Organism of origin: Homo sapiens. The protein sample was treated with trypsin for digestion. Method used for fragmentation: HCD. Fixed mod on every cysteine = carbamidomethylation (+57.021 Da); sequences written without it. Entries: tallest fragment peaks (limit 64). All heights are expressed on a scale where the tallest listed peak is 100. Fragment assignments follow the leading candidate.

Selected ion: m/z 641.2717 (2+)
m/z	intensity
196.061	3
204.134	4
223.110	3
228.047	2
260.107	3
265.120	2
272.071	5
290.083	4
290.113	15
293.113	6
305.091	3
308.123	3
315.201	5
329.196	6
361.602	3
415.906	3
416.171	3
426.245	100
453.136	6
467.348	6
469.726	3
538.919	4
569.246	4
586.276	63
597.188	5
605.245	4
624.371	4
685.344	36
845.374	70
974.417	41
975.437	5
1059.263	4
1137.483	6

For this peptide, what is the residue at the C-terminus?
R, that is, arginine.

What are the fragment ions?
{"y3": 329.196, "y4": 426.245, "y5": 586.276, "y6": 685.344, "y7": 845.374, "y8": 974.417, "y9": 1137.483, "y9^2+": 569.246, "b3": 308.123, "b3-H2O": 290.113, "int(CV)": 260.107, "int(YE-CO)": 265.120, "int(YE)": 293.113}

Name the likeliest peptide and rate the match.
GSYECVCPPGR, probability 99%

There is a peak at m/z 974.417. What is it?
m/z 974.417: y8, the last 8 residues (ECVCPPGR), charge 1+.

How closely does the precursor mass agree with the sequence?
The calculated m/z comes out at 641.2712, for an error of +0.8 ppm.

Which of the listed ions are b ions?
b3.